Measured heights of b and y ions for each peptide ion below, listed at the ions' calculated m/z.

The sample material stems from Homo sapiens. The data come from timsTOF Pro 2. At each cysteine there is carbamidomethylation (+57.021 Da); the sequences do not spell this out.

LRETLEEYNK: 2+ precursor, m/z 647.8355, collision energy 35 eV
<pre>
[261.156,1000] y2,
[399.235,458] b3,
[424.219,240] y3,
[613.367,448] b5,
[742.409,354] b6,
[871.452,365] b7,
[1034.515,688] b8,
[1148.558,604] b9
</pre>

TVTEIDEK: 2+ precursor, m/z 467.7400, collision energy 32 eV
<pre>
[276.155,919] y2,
[302.171,797] b3,
[391.182,743] y3,
[504.266,933] y4,
[633.309,933] y5,
[734.357,1000] y6,
[833.425,297] y7
</pre>

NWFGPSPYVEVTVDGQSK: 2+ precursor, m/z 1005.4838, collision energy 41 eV
<pre>
[301.130,710] b2,
[448.198,480] b3,
[633.320,90] y6,
[734.368,1000] y7,
[833.436,440] y8,
[1048.489,410] b9,
[1321.663,590] y12
</pre>

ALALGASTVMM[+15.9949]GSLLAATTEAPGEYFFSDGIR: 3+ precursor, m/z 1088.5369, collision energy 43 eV
<pre>
[345.224,462] y3,
[497.308,736] b6,
[584.340,1000] b7,
[679.822,491] y12^2+,
[694.352,396] y6,
[841.420,453] y7,
[1004.484,679] y8,
[1287.600,878] y11,
[1319.670,311] b14,
[1358.638,321] y12,
[1588.728,415] y14
</pre>

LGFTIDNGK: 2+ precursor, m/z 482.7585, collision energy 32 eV
<pre>
[318.177,575] y3,
[647.336,437] y6,
[647.340,689] b6,
[794.404,1000] y7,
[851.426,552] y8
</pre>

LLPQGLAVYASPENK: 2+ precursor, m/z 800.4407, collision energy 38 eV
<pre>
[487.251,573] y4,
[574.283,841] y5,
[622.392,878] b6,
[645.320,634] y6,
[693.429,342] b7,
[792.498,659] b8,
[808.384,1000] y7,
[907.452,524] y8,
[955.561,549] b9,
[978.489,683] y9,
[1091.573,695] y10,
[1148.595,829] y11,
[1210.683,159] b12
</pre>

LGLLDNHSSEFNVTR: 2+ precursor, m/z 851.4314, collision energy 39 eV
<pre>
[397.281,369] b4,
[512.308,535] b5,
[626.351,385] b6,
[636.346,449] y5,
[763.410,348] b7,
[850.442,251] b8,
[852.421,1000] y7,
[937.474,230] b9,
[939.453,208] y8,
[1076.512,203] y9,
[1190.555,112] y10,
[1213.585,150] b11,
[1327.628,262] b12,
[1418.666,48] y12
</pre>

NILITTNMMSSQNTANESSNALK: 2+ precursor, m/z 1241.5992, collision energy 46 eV
<pre>
[341.218,539] b3,
[454.302,667] b4,
[532.309,539] y5,
[555.350,590] b5,
[619.341,397] y6,
[656.398,115] b6,
[748.384,1000] y7,
[862.427,846] y8,
[901.481,820] b8,
[933.464,474] y9,
[1032.522,551] b9,
[1034.511,436] y10,
[1276.613,820] y12,
[1450.677,628] y14
</pre>